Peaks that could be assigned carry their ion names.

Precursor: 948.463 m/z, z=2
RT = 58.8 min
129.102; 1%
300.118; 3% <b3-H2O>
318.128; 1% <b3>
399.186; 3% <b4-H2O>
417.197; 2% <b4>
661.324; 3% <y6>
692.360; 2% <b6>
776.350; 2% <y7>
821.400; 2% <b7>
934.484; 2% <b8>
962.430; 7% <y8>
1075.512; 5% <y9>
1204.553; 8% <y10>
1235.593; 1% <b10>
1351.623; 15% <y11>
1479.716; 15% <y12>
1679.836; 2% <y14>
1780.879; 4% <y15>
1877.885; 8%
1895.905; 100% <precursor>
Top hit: DTTVKFEIWDTAGQER
Conf.: confident
Calculated mass: 1894.9061 Da
Matched intensity: 95%
Order taken from the database: T11-R16

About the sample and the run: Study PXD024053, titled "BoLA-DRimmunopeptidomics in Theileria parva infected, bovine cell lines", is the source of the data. Sample source (organism): Bos taurus. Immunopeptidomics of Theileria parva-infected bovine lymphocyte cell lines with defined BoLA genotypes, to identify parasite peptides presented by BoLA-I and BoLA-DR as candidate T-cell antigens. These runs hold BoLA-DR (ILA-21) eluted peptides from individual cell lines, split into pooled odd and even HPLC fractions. Cell lysis, BoLA-I depletion then BoLA-DR immunoaffinity capture (ILA-21), acid elution, RP-HPLC fractionation with odd/even pooling; nanoLC-MS/MS on PepMap C18, HCD top20 on Orbitrap Fusion Lumos or Q Exactive HF-X. Undigested sample; no protease applied.